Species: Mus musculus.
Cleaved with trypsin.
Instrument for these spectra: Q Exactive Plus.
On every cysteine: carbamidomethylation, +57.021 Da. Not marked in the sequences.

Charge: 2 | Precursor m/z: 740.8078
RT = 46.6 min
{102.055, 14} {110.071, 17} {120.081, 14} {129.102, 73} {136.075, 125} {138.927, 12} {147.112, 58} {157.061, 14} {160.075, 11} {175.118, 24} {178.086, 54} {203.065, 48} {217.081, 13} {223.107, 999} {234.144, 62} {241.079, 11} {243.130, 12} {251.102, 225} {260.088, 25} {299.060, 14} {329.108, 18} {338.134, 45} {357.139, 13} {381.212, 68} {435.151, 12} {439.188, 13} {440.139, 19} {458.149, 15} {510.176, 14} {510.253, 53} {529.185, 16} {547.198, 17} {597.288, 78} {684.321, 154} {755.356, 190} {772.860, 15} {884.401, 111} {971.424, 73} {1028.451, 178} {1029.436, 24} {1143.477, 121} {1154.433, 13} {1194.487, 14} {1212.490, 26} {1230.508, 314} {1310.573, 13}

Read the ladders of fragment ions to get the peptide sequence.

Precursor neutral mass is 1479.601 Da (m/z 740.8078, charge state 2+).

The y series goes from the C-terminus, and its starting value is water plus a proton (19.018):
y1 147.112: +128.094 = K
y2 234.144: +87.032 = S
y3 381.212: +147.068 = F
y4 510.253: +129.041 = E
y5 597.288: +87.035 = S
y6 684.321: +87.033 = S
y7 755.356: +71.035 = A
y8 884.401: +129.045 = E
y9 971.424: +87.023 = S
y10 1028.451: +57.027 = G
y11 1143.477: +115.026 = D
y12 1230.508: +87.031 = S
The whole peptide (MH+) lies 250.10 above the last y ion, matching possibly S + Y (order not shown)

The b series is read from the N-terminus and starts from a proton (1.007):
b2 251.102: +250.095 = possibly S + Y (order not shown)
b3 338.134: +87.032 = S

These steps get as far as [250.095 Da]SDGSEASSEFSK, leaving the gaps open.

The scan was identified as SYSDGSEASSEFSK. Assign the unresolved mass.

250.095 Da is SY, whose residues add up to 250.095.
Whole peptide: calculated 1479.600 Da, measured 1479.601.

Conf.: very strong, 99%
Peak identities:
147.112 → y1
234.144 → y2
381.212 → y3
510.253 → y4
597.288 → y5
684.321 → y6
755.356 → y7
884.401 → y8
971.424 → y9
1028.451 → y10
1143.477 → y11
1230.508 → y12
251.102 → b2
338.134 → b3
129.102 → y1-H2O
1212.490 → y12-H2O
435.151 → b4-H2O
223.107 → a2
203.065 → int(SD)
217.081 → int(SE)
260.088 → int(SDG)
102.055 → imm E
120.081 → imm F
136.075 → imm Y